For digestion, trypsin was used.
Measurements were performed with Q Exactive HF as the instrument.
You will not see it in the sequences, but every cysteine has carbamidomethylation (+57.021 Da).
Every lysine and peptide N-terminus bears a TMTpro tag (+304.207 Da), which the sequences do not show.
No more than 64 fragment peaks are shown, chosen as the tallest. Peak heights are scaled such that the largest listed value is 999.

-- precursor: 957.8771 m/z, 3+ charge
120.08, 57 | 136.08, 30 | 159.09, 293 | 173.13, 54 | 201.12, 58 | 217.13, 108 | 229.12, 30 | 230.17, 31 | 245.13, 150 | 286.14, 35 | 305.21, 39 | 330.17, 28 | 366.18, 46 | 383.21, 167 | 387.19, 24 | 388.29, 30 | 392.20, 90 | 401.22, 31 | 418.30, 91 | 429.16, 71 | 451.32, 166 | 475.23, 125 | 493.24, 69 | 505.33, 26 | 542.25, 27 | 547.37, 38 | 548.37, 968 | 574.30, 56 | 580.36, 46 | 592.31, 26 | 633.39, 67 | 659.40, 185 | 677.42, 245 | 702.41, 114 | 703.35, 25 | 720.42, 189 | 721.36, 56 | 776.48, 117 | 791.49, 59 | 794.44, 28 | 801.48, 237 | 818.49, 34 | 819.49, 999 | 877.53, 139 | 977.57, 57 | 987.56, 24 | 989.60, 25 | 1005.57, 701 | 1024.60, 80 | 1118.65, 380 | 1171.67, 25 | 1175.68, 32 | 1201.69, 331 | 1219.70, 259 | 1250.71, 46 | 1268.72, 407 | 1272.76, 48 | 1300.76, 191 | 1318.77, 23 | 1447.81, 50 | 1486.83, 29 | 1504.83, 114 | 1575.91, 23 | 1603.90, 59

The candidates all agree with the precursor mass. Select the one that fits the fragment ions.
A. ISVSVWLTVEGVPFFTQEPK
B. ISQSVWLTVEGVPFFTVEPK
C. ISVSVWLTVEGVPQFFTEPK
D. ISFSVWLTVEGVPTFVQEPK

The answer is B, ISQSVWLTVEGVPFFTVEPK.

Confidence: 99%
Labelled peaks: 451.32 y1+, 548.37 y2+, 677.42 y3+, 776.48 y4+, 877.53 y5+, 1024.60 y6+, 1171.67 y7+, 1268.72 y8+, 418.30 b1+, 505.33 b2+, 633.39 b3+, 720.42 b4+, 819.49 b5+, 1005.57 b6+, 1118.65 b7+, 1219.70 b8+, 1318.77 b9+, 1447.81 b10+, 1504.83 b11+, 1603.90 b12+, 659.40 y3-H2O+, 1250.71 y8-H2O+, 702.41 b4-H2O+, 801.48 b5-H2O+, 987.56 b6-H2O+, 1201.69 b8-H2O+, 1300.76 b9-H2O+, 1486.83 b11-H2O+, 791.49 a5+, 977.57 a6+, 1575.91 a12+, 173.13 int TV-CO, 201.12 int TV, 217.13 int PF-CO, 229.12 int VE, 245.13 int PF, 286.14 int VEG, 330.17 int TVE, 383.21 int WLT-H2O, 387.19 int TVEG, 392.20 int PFF, 401.22 int WLT, 493.24 int PFFT, 592.31 int PFFTV, 721.36 int PFFTVE, 120.08 F immonium, 159.09 W immonium, 305.21 tag ion